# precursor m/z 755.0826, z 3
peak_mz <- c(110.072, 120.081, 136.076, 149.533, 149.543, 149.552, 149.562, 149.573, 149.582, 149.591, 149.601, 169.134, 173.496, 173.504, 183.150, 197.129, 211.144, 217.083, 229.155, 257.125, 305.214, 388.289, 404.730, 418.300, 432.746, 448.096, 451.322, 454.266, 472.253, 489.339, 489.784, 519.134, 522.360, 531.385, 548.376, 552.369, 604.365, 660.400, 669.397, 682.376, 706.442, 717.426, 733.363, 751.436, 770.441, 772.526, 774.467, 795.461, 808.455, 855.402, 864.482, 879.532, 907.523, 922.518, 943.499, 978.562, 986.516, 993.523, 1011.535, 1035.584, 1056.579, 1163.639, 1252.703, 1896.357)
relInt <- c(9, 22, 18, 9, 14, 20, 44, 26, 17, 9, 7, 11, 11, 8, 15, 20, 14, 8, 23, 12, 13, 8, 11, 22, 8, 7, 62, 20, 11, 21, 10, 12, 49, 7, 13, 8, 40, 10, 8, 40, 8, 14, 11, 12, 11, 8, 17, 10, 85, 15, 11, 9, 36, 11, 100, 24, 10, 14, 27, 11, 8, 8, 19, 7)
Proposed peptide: [TMTpro]-TFEISEPVIPLSQSQQR
Probability correct: 90%
Modified residues: a TMTpro tag on the N-terminus
Calculated mass: 2262.2181 Da
Share of listed intensity explained: 24%
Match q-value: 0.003
From protein: Non-structural maintenance of chromosomes element 4 (Nsmce4a, G3XA30)
Position in protein: 362-378
Annotation: 943.499 is y8, 682.376 is b3, 1011.535 is b6, 120.081 is F immonium, 1252.703 is y11, 993.523 is b6-H2O, 305.214 is tag ion, 864.482 is b5-H2O, 472.253 is y8²⁺, 733.363 is y6, 795.461 is b4, 1056.579 is y9
Further peaks fit a co-eluting peptide: [TMTpro]-LADFGVAGQLTDTM[Oxidation]AK[TMTpro] (3+, m/z 754.75): 451.322 is y1, 489.339 is b2, 522.360 is y2, 604.365 is b3, 669.397 is y3, 751.436 is b4, 770.441 is y4, 808.455 is b5, 907.523 is b6, 978.562 is b7, 986.516 is y6, 1035.584 is b8, 1163.639 is b9

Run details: organism=Mus musculus. Digestion of the proteins employed trypsin. Instrument = Orbitrap Fusion; fragmentation = HCD.